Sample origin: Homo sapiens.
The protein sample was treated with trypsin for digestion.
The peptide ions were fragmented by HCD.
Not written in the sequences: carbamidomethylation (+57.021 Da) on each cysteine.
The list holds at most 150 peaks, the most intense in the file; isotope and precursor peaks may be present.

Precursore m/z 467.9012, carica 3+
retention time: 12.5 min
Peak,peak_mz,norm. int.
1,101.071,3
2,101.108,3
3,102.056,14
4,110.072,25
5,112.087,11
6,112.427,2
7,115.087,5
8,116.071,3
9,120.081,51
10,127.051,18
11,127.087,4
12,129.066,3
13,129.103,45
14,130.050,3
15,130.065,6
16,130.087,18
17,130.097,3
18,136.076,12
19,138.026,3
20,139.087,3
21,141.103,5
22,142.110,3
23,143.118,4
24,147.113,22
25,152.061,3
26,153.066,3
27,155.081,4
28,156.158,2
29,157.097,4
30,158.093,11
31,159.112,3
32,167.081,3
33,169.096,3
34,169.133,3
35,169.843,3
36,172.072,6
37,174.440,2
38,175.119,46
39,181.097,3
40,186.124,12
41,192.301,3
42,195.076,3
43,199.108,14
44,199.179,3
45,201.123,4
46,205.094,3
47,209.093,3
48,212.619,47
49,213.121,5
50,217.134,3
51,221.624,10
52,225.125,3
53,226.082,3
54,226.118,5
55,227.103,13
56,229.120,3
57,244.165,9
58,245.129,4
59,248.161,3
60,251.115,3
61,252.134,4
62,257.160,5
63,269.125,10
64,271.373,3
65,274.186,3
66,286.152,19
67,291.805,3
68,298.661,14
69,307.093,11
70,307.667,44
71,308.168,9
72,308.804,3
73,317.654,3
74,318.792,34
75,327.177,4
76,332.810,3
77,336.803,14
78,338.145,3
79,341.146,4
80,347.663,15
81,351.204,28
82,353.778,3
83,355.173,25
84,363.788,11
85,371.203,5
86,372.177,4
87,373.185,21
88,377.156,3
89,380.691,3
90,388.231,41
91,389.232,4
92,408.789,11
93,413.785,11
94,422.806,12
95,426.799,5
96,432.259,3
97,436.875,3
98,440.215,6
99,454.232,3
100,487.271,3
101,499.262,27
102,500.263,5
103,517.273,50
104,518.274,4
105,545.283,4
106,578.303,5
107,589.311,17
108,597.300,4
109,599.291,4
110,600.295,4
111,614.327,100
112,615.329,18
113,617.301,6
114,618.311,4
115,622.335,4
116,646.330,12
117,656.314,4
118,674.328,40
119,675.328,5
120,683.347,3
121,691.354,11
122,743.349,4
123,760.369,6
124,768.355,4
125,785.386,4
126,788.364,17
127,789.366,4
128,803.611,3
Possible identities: {"ERSPFGNPENVR": "very high, 99%"}
Chemical formula: C59H92N20O20
Monoisotopic mass: 1400.6797 Da
Intensity explained: 54%
Cleavages seen: 9 of 11
Ions assigned: 175.119 = y1 +R | 274.186 = y2 +V | 388.231 = y3 +N | 517.273 = y4 +E | 614.327 = y5 +P | 307.667 = y5 2+ | 785.386 = y7 +GN | 286.152 = b2 +ER | 373.185 = b3 +S | 617.301 = b5 +PF | 674.328 = b6 +G | 788.364 = b7 +N | 158.093 = y1-NH3 | 257.160 = y2-NH3 | 371.203 = y3-NH3 | 499.262 = y4-H2O | 597.300 = y5-NH3 | 298.661 = y5-H2O 2+ | 768.355 = y7-NH3 | 269.125 = b2-NH3 | 355.173 = b3-H2O | 599.291 = b5-H2O | 656.314 = b6-H2O | 102.056 = a1 | 589.311 = a5 | 646.330 = a6 | 172.072 = internal-GN | 199.108 = internal-PE-CO | 209.093 = internal-PE-H2O | 217.134 = internal-PF-CO | 227.103 = internal-PE | 245.129 = internal-PF | 341.146 = internal-NPE | 440.215 = internal-PENV | 112.087 = immonium R-NH3 | 120.081 = immonium F | 308.168 = y5 2+ 13C | 389.232 = y3 13C | 500.263 = y4-H2O 13C | 518.274 = y4 13C | 615.329 = y5 13C | 675.328 = b6 13C | 789.366 = b7 13C